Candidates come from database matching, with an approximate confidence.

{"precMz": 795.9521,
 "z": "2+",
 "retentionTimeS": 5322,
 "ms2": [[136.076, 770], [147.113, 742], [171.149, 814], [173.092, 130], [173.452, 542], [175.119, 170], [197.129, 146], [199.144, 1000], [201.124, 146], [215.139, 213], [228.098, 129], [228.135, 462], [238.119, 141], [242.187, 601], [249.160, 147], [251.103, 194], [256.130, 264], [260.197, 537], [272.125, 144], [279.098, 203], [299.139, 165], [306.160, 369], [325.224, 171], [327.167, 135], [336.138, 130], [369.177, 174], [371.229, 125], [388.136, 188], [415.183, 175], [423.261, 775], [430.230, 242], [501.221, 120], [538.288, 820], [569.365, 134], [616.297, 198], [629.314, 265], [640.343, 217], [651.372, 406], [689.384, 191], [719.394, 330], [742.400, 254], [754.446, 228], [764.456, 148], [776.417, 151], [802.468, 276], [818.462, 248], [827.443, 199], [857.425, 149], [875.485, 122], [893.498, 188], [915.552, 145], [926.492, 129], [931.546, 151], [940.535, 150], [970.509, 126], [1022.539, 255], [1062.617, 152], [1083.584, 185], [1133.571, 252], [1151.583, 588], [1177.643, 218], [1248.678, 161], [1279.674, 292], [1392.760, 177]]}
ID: VVLKEEEILN(+0.98)YLK 0.99
Modifications: deamidation on N10
Formula: C74H123N15O23
Monoisotopic mass: 1589.8916 Da
Precursor error: -1.2 ppm
Backbone bonds with an ion: 11 of 12
Residues the ladder does not order: none
Explained peaks: 147.11 [y(1) +K], 260.20 [y(2) +L], 423.26 [y(3) +Y], 538.29 [y(4) +N(+0.98)], 651.37 [y(5) +L], 764.46 [y(6) +I], 893.50 [y(7) +E], 1022.54 [y(8) +E], 1151.58 [y(9) +E], 1279.67 [y(10) +K], 640.34 [y(10)^2+], 1392.76 [y(11) +L], 199.14 [b(2) +VV], 569.37 [b(5) +LKE], 940.54 [b(8) +EEI], 242.19 [y(2)-18], 875.49 [y(7)-18], 1133.57 [y(9)-18], 171.15 [a(2)], 251.10 [N(+0.98)Y-28 internal], 279.10 [N(+0.98)Y internal], 371.23 [LKE internal], 388.14 [EEE internal], 501.22 [EEEI internal], 136.08 [Y immonium]

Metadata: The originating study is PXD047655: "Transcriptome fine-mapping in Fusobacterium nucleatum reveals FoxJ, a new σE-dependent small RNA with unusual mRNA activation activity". The sample derives from Fusobacterium nucleatum subsp. nucleatum ATCC 23726. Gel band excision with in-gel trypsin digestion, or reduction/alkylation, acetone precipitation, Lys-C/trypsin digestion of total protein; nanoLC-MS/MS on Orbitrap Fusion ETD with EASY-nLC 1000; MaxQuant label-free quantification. Sample conditions: strain: ATCC 23726; material: cells; genome: NZ_CP028109.1. The protease here was trypsin. Measured on Orbitrap Fusion (HCD).